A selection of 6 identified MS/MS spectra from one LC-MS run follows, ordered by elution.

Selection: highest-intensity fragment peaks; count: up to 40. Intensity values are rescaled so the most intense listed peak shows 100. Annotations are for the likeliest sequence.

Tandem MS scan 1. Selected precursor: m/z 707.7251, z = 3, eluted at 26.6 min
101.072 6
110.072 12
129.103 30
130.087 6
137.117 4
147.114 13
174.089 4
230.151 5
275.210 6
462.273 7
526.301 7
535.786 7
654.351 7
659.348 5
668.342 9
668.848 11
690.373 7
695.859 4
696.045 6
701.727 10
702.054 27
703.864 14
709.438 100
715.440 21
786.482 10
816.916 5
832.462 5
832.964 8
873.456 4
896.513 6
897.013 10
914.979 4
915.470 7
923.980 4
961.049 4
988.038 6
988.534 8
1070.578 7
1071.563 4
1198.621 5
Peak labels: {"147.114": "y1 +K", "275.210": "y2 +K", "715.440": "y6", "786.482": "y7 +A", "462.273": "y8(2+) +H", "526.301": "y10(2+) +GA", "832.462": "y15(2+)", "896.513": "y16(2+) +K", "1070.578": "b9", "535.786": "b9(2+)", "1198.621": "b11 +GA", "668.342": "b12(2+) +H", "703.864": "b13(2+) +A", "816.916": "b15(2+) +PE", "873.456": "b16(2+) +L", "923.980": "b17(2+) +T", "988.038": "b18(2+) +K", "129.103": "y1-H2O", "130.087": "y1-NH3", "659.348": "b12-H2O(2+)", "914.979": "b17-H2O(2+)", "915.470": "b17-NH3(2+)", "174.089": "a2", "701.727": "prec-H2O(3+)", "702.054": "prec-NH3(3+)", "230.151": "int TK", "101.072": "imm(Q)", "110.072": "imm(H)", "668.848": "b12(2+) 13C", "832.964": "y15(2+) 13C", "897.013": "y16(2+) 13C", "988.534": "b18(2+) 13C"}
Top hit: NSQKIDRLDGAHAPELTKK
How sure: 99%
Protein match: Glutaredoxin-3 (GLRX3, O76003); Neutral mass: 2120.153 Da; Order not shown by the fragments: N1-Q3, I5-D9, G10-A11, P14-E15

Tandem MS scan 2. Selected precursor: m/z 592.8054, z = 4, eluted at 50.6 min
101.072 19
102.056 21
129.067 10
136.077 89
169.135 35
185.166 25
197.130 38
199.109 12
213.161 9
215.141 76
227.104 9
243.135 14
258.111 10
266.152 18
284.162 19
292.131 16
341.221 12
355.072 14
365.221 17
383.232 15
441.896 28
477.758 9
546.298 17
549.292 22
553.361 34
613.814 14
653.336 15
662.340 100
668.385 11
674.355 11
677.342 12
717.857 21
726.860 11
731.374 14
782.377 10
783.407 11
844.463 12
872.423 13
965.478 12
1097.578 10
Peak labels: {"553.361": "y4", "668.385": "y5 +D", "783.407": "y6 +D", "1097.578": "y10", "549.292": "y10(2+)", "613.814": "y11(2+) +E", "662.340": "y12(2+) +P", "441.896": "y12(3+)", "726.860": "y13(2+) +E", "872.423": "y15(2+) +YQ", "965.478": "y17(2+) +SV", "243.135": "b2 +EI", "653.336": "y12-H2O(2+)", "717.857": "y13-H2O(2+)", "782.377": "y14-NH3(2+)", "102.056": "a1", "215.141": "a2", "169.135": "int PV-CO", "197.130": "int PV", "199.109": "int EP-CO", "227.104": "int EP", "258.111": "int QE", "266.152": "int PVS-H2O", "284.162": "int PVS", "292.131": "int YQ", "383.232": "int PVSV", "546.298": "int PVSVY", "674.355": "int PVSVYQ", "101.072": "imm(Q)", "136.077": "imm(Y)"}
Top hit: EIPVSVYQEPEGSGLDDHRIK
How sure: 99%
Protein match: FYVE, RhoGEF and PH domain-containing protein 5 (FGD5, Q6ZNL6); Neutral mass: 2367.192 Da; Order not shown by the fragments: E1-I2, P3-V4, S5-V6, Y7-Q8, G12-L15, H18-K21

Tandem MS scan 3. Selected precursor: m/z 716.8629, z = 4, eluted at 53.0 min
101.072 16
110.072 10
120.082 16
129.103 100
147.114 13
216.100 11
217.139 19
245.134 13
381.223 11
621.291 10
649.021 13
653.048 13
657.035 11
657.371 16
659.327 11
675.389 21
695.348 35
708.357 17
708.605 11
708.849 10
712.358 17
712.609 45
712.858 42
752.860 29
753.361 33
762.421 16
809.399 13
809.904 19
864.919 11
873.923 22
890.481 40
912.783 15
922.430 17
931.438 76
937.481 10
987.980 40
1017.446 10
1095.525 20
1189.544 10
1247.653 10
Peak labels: {"147.114": "y1 +K", "695.348": "y11(2+)", "752.860": "y12(2+) +D", "809.399": "y13(2+) +I", "873.923": "y14(2+) +E", "931.438": "y15(2+) +D", "621.291": "y15(3+)", "987.980": "y16(2+) +I", "1095.525": "y18(2+) +SQ", "912.783": "y23(3+)", "675.389": "b6", "762.421": "b7 +S", "890.481": "b8 +Q", "129.103": "y1-H2O", "864.919": "y14-H2O(2+)", "922.430": "y15-H2O(2+)", "657.371": "b6-H2O", "712.358": "prec-H2O(4+)", "712.609": "prec-NH3(4+)", "216.100": "int QS", "101.072": "imm(Q)", "110.072": "imm(H)", "120.082": "imm(F)", "712.858": "prec-NH3(4+) 13C", "753.361": "y12(2+) 13C", "809.904": "y13(2+) 13C"}
Top hit: KLGFTQSQIDEIDHDYERDGLKEK
How sure: 90%
Protein match: Receptor-interacting serine/threonine-protein kinase 1 (RIPK1, Q13546); Neutral mass: 2863.422 Da; Order not shown by the fragments: L2-Q6, H14-E23

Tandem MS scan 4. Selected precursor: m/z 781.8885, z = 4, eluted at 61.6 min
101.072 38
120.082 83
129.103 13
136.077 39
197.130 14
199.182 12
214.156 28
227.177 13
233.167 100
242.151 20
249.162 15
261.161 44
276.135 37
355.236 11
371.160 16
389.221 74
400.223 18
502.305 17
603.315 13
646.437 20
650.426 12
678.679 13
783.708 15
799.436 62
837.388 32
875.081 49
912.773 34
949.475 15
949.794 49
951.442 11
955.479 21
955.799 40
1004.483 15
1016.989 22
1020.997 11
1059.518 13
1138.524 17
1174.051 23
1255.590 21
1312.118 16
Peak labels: {"603.315": "y5", "799.436": "y7 +PV", "400.223": "y7(2+)", "1059.518": "y9 +ME", "1016.989": "y17(2+)", "1138.524": "y19(2+) +NE", "1174.051": "y20(2+) +A", "1255.590": "y21(2+) +Y", "837.388": "y21(3+)", "1312.118": "y22(2+) +L", "875.081": "y22(3+)", "912.773": "y23(3+) +I", "1004.483": "y25(3+) +FQ", "261.161": "b2 +IF", "389.221": "b3 +Q", "502.305": "b4 +I", "129.103": "y1-H2O", "233.167": "a2", "197.130": "int PV", "199.182": "int IL-CO", "214.156": "int QI-CO", "227.177": "int IL", "242.151": "int QI", "276.135": "int FQ", "355.236": "int QIL", "101.072": "imm(Q)", "120.082": "imm(F)", "136.077": "imm(Y)"}
Top hit: IFQILYANEGEC[Carbamidomethyl]RKDVEMEPVQQAEK
How sure: 90%
Protein match: Rho-associated protein kinase 1 (ROCK1, Q13464); Neutral mass: 3123.525 Da; Order not shown by the fragments: N8-E9, G10-E17, M18-E19, P20-V21, Q22-K26

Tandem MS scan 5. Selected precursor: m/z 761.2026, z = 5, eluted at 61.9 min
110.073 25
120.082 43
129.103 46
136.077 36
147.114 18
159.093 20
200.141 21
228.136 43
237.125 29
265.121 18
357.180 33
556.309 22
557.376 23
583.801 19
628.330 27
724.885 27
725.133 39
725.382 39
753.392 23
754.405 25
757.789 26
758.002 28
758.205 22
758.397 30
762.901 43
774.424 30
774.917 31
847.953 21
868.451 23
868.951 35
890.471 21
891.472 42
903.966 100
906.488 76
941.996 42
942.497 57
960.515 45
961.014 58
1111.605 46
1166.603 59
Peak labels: {"147.114": "y1 +K", "557.376": "y5", "1111.605": "y11", "556.309": "y11(2+)", "774.424": "y15(2+)", "847.953": "y16(2+) +F", "891.472": "y17(2+) +S", "941.996": "y18(2+) +T", "628.330": "y18(3+)", "228.136": "b3 +GVA", "906.488": "b8", "868.451": "b15(2+)", "903.966": "b16(2+) +A", "960.515": "b17(2+) +I", "129.103": "a2", "200.141": "a3", "757.789": "prec-NH3(5+)", "110.073": "imm(H)", "120.082": "imm(F)", "868.951": "b15(2+) 13C", "942.497": "y18(2+) 13C", "961.014": "b17(2+) 13C"}
Top hit: GVAFIRFDKRSEAEEAITSFNGHKPPGSSEPITVK
How sure: 90%
Protein match: ELAV-like protein 1 (ELAVL1, Q15717); Neutral mass: 3800.977 Da; Order not shown by the fragments: G1-A3, F4-D8, K9-E15, N21-K24, P25-E30, P31-V34

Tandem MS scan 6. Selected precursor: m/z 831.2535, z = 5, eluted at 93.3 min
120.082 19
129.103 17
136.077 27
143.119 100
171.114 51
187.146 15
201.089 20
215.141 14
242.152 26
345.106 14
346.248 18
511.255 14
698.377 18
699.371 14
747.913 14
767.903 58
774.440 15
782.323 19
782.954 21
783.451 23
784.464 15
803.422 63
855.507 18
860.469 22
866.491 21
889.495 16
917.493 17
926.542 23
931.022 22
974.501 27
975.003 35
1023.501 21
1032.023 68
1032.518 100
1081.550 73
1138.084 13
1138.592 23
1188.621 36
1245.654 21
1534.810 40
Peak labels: {"346.248": "y3 +AKK", "1534.810": "y12", "767.903": "y12(2+)", "803.422": "y13(2+) +A", "974.501": "y16(2+) +DNL", "1032.023": "y17(2+) +D", "1081.550": "y18(2+) +V", "1138.084": "y19(2+) +L", "1188.621": "y20(2+) +T", "171.114": "b2 +GI", "242.152": "b3 +A", "699.371": "b7", "129.103": "y1-H2O", "1023.501": "y17-NH3(2+)", "931.022": "b18-NH3(2+)", "143.119": "a2", "187.146": "int TL-CO", "201.089": "int AE", "215.141": "int TL", "345.106": "int DDN", "136.077": "imm(Y)", "975.003": "y16(2+) 13C", "1032.518": "y17(2+) 13C", "1138.592": "y19(2+) 13C"}
Top hit: GIAEQTVVTLRNPNAVLTLVDDNLAPEYQKELWDAKK
How sure: 90%
Protein match: Ras GTPase-activating-like protein IQGAP2 (IQGAP2, Q13576); Neutral mass: 4151.231 Da; Order not shown by the fragments: G1-I2, E4-V7, V8-L17, D22-L24, P26-D34, A35-K37

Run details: Material from Homo sapiens was analysed. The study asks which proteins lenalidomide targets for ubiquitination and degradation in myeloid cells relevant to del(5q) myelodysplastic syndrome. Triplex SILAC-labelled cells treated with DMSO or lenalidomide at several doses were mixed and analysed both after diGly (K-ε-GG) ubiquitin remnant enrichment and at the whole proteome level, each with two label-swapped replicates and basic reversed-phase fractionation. Experimental condition: extract: whole proteome; method: triplex SILAC (light/medium/heavy), basic reversed-phase fractionation, Q Exactive; silac mix: light DMSO, medium lenalidomide 1 uM, heavy lenalidomide 10 uM; fraction: 19. Peptides were generated by digestion with trypsin. Note that fragmentation was by HCD.